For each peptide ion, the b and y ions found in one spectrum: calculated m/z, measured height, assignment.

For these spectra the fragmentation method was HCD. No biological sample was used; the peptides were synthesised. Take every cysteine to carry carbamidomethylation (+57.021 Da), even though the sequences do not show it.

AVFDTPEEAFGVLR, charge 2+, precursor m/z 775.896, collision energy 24
171.113: 2250 = b2
175.119: 274 = y1
288.203: 790 = y2
318.181: 986 = b3
387.271: 126 = y3
433.208: 1051 = b4
444.293: 928 = y4
509.272: 2654 = y9^2
534.256: 3928 = b5
559.796: 1664 = y10^2
591.361: 786 = y5
631.309: 62 = b6
662.398: 842 = y6
690.843: 2252 = y12^2
740.378: 199 = y13^2
760.351: 72 = b7
791.441: 526 = y7
889.394: 156 = b8
920.484: 493 = y8
960.431: 233 = b9
1017.536: 9999 = y9
1107.499: 85 = b10
1118.584: 1625 = y10
1233.611: 1711 = y11
1263.589: 120 = b12
1380.679: 1156 = y12

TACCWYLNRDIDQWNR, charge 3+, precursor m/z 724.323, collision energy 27
173.092: 2488 = b2
175.119: 487 = y1
289.162: 102 = y2
333.123: 815 = b3
475.241: 172 = y3
493.153: 257 = b4
551.773: 377 = y8^2
603.300: 2340 = y4
608.794: 1334 = y9^2
665.337: 2937 = y10^2
670.779: 147 = b10^2
679.233: 139 = b5
718.327: 1615 = y5
746.868: 5341 = y11^2
831.411: 810 = y6
839.908: 6699 = y12^2
842.296: 94 = b6
919.923: 8725 = y13^2
946.438: 383 = y7
999.939: 9999 = y14^2
1035.457: 990 = y15^2

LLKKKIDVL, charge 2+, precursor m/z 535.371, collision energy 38
132.102: 4909 = y1
227.175: 3335 = b2
231.170: 3706 = y2
242.186: 3391 = b4^2
346.197: 236 = y3
355.270: 578 = b3
362.776: 495 = b6^2
420.289: 4968 = b7^2
422.287: 3684 = y7^2
469.823: 3711 = b8^2
478.829: 4550 = y8^2
483.365: 1355 = b4
587.376: 4492 = y5
611.460: 2290 = b5
715.471: 8710 = y6
724.544: 2009 = b6
839.571: 3117 = b7
843.566: 9999 = y7
938.640: 1224 = b8
956.650: 1815 = y8

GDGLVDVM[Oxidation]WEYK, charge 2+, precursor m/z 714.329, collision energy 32
147.113: 1588 = y1
173.056: 2771 = b2
230.077: 9696 = b3
310.176: 4311 = y2
343.161: 4729 = b4
436.205: 195 = y6^2
439.219: 1922 = y3
442.230: 910 = b5
543.252: 237 = y8^2
557.257: 414 = b6
625.298: 4199 = y4
656.325: 183 = b7
772.333: 3115 = y5
871.402: 3134 = y6
986.429: 9999 = y7
1085.497: 7323 = y8
1198.581: 200 = y9
1255.603: 188 = y10

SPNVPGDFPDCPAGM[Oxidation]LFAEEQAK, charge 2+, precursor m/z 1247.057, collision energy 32
185.092: 4331 = b2
218.150: 618 = y2
299.135: 8783 = b3
346.208: 1022 = y3
398.203: 9999 = b4
475.251: 3188 = y4
604.294: 873 = y5
675.331: 2357 = y6
734.334: 591 = y13^2
814.373: 2228 = b8
822.399: 2308 = y7
840.374: 982 = y15^2
935.483: 2044 = y8
1048.459: 7719 = y19^2
1139.540: 1953 = y10
1307.630: 3823 = y12
1467.661: 855 = y13
1679.740: 2636 = y15

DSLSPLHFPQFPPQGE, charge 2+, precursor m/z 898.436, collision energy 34
148.060: 544 = y1
203.066: 238 = b2
205.082: 136 = y2
316.150: 253 = b3
333.140: 242 = y3
403.182: 362 = b4
430.193: 2176 = y4
500.235: 124 = b5
527.246: 9999 = y5
561.783: 168 = b10^2
613.319: 171 = b6
635.317: 170 = b11^2
674.314: 594 = y6
683.843: 214 = b12^2
732.370: 189 = b13^2
750.378: 1193 = b7
897.446: 2428 = b8
899.426: 274 = y8
994.499: 117 = b9
1046.494: 78 = y9
1122.558: 878 = b10
1183.553: 86 = y10
1269.626: 1454 = b11
1366.679: 126 = b12
1393.690: 166 = y12

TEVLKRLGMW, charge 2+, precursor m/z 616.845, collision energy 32
205.097: 2253 = y1
231.098: 9999 = b2
330.166: 3261 = b3
336.138: 515 = y2
364.227: 68 = b6^2
395.723: 352 = y6^2
443.250: 263 = b4
449.279: 87 = b8^2
452.265: 1301 = y7^2
501.799: 4692 = y8^2
514.800: 750 = b9^2
566.321: 1483 = y9^2
662.344: 2688 = y5
727.446: 648 = b6
790.439: 5585 = y6
840.530: 276 = b7
897.552: 510 = b8
903.523: 7328 = y7
1002.592: 5400 = y8
1028.592: 892 = b9
1131.634: 182 = y9

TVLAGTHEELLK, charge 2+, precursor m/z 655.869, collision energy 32
147.113: 2059 = y1
201.123: 9999 = b2
260.197: 1146 = y2
314.207: 3098 = b3
373.281: 440 = y3
384.716: 402 = y6^2
385.245: 365 = b4
435.240: 340 = y7^2
442.266: 76 = b5
463.751: 1474 = y8^2
499.269: 2937 = y9^2
502.324: 818 = y4
555.811: 6098 = y10^2
605.346: 482 = y11^2
631.366: 1034 = y5
680.373: 92 = b7
768.425: 1522 = y6
809.415: 262 = b8
869.473: 934 = y7
926.494: 4880 = y8
938.458: 823 = b9
997.531: 5634 = y9
1051.542: 909 = b10
1110.615: 5288 = y10
1164.626: 370 = b11
1209.684: 57 = y11

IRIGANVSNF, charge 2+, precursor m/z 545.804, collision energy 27
166.086: 7436 = y1
270.192: 1135 = b2
280.129: 4626 = y2
313.193: 983 = b6^2
362.727: 2883 = b7^2
367.161: 1577 = y3
383.277: 257 = b3
406.243: 1783 = b8^2
463.264: 964 = b9^2
466.230: 409 = y4
511.335: 1229 = b5
625.378: 8368 = b6
724.446: 8197 = b7
811.478: 9999 = b8
821.415: 510 = y8
925.521: 6616 = b9

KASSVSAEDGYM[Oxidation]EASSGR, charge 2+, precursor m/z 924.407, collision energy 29
287.171: 2474 = b3
319.172: 1710 = y3
406.204: 1982 = y4
473.272: 2597 = b5
477.242: 2998 = y5
560.304: 2098 = b6
631.341: 1732 = b7
753.320: 1647 = y7
760.384: 2414 = b8
875.411: 5786 = b9
973.404: 5209 = y9
1088.431: 3237 = y10
1217.474: 5117 = y11
1288.511: 4707 = y12
1375.543: 9999 = y13
1474.611: 1876 = y14
1648.676: 2676 = y16
1719.713: 2575 = y17

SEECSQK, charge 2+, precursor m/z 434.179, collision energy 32
147.113: 6259 = y1
217.082: 6122 = b2
522.234: 2654 = y4
651.277: 9999 = y5

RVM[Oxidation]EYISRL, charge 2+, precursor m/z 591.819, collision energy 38
132.102: 3308 = y1
256.177: 2279 = b2
266.631: 635 = b4^2
288.203: 2888 = y2
348.163: 476 = b5^2
375.235: 3523 = y3
403.212: 761 = b3
448.221: 648 = b7^2
488.319: 1850 = y4
526.271: 7729 = b8^2
532.255: 8695 = b4
651.382: 9999 = y5
695.318: 7485 = b5
780.425: 8842 = y6
808.402: 5024 = b6
895.434: 2275 = b7
927.460: 1122 = y7
1026.529: 843 = y8